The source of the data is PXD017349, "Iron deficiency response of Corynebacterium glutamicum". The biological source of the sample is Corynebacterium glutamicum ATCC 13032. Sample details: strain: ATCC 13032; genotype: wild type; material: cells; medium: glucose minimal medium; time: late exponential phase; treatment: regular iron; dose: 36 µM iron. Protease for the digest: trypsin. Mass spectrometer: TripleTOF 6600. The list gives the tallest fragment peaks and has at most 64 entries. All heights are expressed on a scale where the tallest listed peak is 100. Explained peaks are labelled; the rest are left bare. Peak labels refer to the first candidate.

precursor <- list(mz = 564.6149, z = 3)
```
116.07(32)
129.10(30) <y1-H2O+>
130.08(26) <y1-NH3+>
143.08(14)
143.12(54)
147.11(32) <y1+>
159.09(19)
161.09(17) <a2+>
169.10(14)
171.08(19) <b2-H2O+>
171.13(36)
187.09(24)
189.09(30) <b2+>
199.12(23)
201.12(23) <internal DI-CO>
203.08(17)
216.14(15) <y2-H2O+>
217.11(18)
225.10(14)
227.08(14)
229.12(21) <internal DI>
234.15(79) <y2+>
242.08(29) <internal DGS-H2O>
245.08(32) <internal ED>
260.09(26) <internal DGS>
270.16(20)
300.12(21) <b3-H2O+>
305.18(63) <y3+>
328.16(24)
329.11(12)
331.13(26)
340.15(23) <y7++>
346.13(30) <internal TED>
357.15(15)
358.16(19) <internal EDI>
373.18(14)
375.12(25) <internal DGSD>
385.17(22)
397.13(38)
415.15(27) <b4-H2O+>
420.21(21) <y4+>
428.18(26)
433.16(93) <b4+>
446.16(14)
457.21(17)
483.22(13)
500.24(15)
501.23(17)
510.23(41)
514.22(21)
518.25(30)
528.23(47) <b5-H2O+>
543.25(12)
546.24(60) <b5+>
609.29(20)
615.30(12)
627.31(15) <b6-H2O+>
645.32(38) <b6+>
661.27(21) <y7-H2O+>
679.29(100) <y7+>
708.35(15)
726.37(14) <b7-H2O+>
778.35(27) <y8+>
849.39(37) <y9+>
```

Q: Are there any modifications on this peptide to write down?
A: None to report.

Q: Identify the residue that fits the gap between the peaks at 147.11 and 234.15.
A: Gap 87.04: serine (S), residue mass 87.03.

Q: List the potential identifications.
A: STEDIVVVAVDGSDASK
Assignment confidence: 99%

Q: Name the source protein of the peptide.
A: Universal stress protein UspA and related nucleotide-binding proteins (Cgl2943, Q8NLJ9), residues 2 to 18.